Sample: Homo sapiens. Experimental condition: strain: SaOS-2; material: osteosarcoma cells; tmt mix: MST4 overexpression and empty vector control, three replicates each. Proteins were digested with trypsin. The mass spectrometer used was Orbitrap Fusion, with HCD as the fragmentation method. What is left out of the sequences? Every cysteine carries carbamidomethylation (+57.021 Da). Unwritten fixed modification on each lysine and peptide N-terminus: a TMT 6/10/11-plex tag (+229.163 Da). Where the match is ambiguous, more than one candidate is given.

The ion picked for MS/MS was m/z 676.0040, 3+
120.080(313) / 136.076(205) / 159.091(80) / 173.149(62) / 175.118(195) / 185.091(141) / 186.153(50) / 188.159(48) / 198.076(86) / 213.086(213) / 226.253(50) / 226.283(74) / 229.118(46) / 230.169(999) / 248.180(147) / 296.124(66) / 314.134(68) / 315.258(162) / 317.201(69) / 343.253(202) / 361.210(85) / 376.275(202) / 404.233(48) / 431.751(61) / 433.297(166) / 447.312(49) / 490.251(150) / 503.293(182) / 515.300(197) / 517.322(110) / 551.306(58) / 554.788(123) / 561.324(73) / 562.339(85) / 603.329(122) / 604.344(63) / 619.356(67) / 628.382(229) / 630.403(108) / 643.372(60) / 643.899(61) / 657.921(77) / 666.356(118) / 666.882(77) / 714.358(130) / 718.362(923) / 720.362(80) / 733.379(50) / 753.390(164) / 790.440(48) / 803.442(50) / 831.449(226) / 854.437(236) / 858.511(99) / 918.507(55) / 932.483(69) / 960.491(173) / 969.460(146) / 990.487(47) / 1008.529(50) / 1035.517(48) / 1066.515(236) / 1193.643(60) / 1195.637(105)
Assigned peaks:
y1 +R	175.118
y5	503.293
y6 +Y	666.356
y7 +S	753.390
y8 +T	854.437
y9 +D	969.460
y10 +P	1066.515
b1 +M	361.210
b2 +E	490.251
b3 +L	603.329
b4 +D	718.362
b5 +L	831.449
b6 +E	960.491
PDT-H2O internal	296.124
PDT internal	314.134
imm Y	136.076
cleaved tag	230.169
First choice: MELDLEPDTSYGGTLR [very high, 99%]
Formula: C84[13C]4H141N20[15N]O31S | Precursor error: -1.3 ppm | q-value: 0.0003 | Organism: Homo sapiens | Precursor neutral mass: 2024.990 Da